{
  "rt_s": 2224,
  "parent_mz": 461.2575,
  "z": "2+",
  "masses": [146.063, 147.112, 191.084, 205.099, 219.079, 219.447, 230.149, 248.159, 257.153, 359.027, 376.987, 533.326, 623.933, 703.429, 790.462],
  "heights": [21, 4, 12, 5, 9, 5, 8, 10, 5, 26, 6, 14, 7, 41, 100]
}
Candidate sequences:
1) MSGIATLTK: very high, 99%
PTMs: none
Molecular formula: C39H72N10O13S
Precursor error: +0.4 ppm
Explained intensity: 72%
Bond coverage: 5 of 8
Neutral mass: 920.500 Da
Residues whose order the peaks leave open: G3-I4, A5-L7
Assigned peaks:
- 790.462: y8
- 703.429: y7
- 533.326: y5
- 191.084: a2
- 248.159: y2
- 219.079: b2
- 230.149: y2-H2O
- 147.112: y1

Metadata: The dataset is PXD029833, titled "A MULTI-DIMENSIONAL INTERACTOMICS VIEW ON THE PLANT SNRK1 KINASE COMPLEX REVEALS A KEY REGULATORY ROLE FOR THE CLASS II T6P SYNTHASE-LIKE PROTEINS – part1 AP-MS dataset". The sample originates from Arabidopsis thaliana. Proteins were proteolysed with trypsin.